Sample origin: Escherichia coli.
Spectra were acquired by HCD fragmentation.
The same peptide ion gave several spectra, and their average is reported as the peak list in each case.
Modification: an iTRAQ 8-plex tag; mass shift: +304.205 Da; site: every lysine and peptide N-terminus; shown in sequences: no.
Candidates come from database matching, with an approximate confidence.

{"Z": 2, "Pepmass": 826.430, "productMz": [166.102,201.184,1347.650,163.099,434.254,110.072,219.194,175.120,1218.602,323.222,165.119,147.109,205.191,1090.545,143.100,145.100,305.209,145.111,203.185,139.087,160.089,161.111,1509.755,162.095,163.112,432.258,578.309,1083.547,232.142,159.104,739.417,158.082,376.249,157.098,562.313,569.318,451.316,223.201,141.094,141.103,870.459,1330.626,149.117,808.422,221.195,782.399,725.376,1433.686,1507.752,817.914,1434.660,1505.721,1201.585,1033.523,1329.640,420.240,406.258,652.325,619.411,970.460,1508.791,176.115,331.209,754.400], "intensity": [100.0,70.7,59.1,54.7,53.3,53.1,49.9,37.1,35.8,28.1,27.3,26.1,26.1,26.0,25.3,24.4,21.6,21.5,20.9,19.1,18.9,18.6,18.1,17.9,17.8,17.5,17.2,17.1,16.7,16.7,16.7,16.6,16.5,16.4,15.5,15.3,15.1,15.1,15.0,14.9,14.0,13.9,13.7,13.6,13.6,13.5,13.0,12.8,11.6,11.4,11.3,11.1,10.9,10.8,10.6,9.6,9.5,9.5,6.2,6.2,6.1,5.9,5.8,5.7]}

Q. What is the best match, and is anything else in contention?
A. EQGYMGLHTVGR
Confidence: 0.99

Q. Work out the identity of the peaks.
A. 110.072: imm. H, 175.120: y1, 232.142: y2, 305.209: intact tag, 331.209: y3, 406.258: a1, 432.258: y4, 434.254: b1, 562.313: b2, 569.318: y5, 652.325: b9-H2O++, 739.417: y7, 754.400: a4, 782.399: b4, 817.914: precursor-NH3++, 870.459: y8, 970.460: b6, 1033.523: y9, 1083.547: b7, 1090.545: y10, 1201.585: y11-NH3, 1218.602: y11

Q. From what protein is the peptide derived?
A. Peptidase B (pepB, P37095), residues 154 to 165.

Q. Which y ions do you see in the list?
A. y1, y2, y3, y4, y5, y7, y8, y9, y10 and y11.